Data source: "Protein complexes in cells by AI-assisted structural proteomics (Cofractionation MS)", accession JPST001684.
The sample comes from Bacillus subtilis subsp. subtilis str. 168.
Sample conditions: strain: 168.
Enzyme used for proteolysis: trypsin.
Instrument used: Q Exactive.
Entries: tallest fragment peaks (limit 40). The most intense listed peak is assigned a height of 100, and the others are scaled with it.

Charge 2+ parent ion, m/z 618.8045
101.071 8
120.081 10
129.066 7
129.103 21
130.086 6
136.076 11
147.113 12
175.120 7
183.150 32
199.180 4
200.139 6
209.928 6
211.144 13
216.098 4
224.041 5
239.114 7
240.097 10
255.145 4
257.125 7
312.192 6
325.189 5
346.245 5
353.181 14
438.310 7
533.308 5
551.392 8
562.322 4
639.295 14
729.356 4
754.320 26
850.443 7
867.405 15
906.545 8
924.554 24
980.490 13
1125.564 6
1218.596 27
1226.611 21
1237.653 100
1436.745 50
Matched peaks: 175.12 is y1; 639.30 is y5; 754.32 is y6; 867.41 is y7; 980.49 is y8; 257.13 is b2; 239.11 is b2-H2O; 240.10 is b2-NH3; 353.18 is b3-NH3; 101.07 is a1; 120.08 is imm(F)
Top candidate: QQLIDGMFER (99%)
Theoretical neutral mass: 1235.5969 Da | Mass error: -1.9 ppm | Share of listed intensity explained: 24% | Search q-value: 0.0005 | Source protein: Uncharacterized HTH-type transcriptional regulator YwhA (ywhA, P70993) | Residues: 112-121 | Taxon: Bacillus subtilis | Observed mass: 1235.594 Da